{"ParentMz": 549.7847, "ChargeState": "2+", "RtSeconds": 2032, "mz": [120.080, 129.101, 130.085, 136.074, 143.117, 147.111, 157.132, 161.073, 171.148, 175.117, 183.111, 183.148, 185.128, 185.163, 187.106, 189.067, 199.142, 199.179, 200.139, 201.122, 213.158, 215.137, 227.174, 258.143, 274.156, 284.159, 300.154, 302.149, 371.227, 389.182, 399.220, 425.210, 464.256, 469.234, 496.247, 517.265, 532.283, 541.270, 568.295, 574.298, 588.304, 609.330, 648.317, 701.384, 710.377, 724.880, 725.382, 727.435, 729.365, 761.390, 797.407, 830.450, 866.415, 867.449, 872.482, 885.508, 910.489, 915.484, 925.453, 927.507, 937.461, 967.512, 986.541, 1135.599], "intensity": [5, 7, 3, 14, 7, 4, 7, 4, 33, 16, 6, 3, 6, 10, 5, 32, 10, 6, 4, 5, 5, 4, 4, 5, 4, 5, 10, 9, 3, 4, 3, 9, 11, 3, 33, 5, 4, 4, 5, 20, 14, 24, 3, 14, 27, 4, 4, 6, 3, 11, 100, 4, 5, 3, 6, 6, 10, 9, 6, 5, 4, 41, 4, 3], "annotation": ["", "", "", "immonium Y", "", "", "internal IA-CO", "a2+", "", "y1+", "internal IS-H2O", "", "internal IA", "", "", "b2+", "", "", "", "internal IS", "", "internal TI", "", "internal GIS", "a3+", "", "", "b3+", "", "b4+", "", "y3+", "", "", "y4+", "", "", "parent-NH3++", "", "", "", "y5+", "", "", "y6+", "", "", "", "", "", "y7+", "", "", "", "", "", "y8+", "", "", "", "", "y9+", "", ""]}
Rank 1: MGISTIASYR
Probability: 99%
Modified residues: none | Cleavages seen: 8 of 9 | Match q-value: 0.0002 | Measured neutral mass: 1097.555 Da | Residues the ladder does not order: S8-Y9

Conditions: Proteins were subjected to digestion with trypsin. The fragmentation method was HCD, and the measurements were made on Orbitrap Exploris 480.